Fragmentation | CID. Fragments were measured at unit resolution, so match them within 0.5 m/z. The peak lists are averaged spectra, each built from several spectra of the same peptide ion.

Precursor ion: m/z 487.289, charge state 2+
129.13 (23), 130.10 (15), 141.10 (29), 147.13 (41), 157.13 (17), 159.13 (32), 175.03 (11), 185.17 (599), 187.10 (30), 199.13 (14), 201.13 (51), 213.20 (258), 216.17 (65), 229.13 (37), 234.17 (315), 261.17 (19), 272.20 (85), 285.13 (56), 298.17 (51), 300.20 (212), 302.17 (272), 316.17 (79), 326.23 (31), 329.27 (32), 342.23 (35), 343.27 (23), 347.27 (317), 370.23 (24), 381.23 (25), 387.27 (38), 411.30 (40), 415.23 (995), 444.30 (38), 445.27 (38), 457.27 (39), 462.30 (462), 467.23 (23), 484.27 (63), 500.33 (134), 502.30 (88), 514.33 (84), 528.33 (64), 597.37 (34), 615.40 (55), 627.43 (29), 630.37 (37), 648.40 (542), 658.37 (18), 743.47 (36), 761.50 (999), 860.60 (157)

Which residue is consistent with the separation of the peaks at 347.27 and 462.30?
The interval measures 115.03 and matches aspartate (D), residue mass 115.03.

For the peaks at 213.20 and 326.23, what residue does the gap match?
Delta = 113.03; match: leucine or isoleucine (L/I) (residue mass 113.08).

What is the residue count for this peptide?
Its length is 8 residues.

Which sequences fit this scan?
LVLWDISK 99%

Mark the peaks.
129.13 y1-H2O | 147.13 y1 | 159.13 W immonium | 185.17 a2 | 213.20 b2 | 216.17 y2-H2O | 234.17 y2 | 326.23 b3 | 329.27 y3-H2O | 347.27 y3 | 381.23 y6 2+ | 444.30 y4-H2O | 462.30 y4 | 627.43 b5 | 630.37 y5-H2O | 648.40 y5 | 743.47 y6-H2O | 761.50 y6 | 860.60 y7

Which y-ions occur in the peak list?
y1, y2, y3, y4, y5, y6 and y7.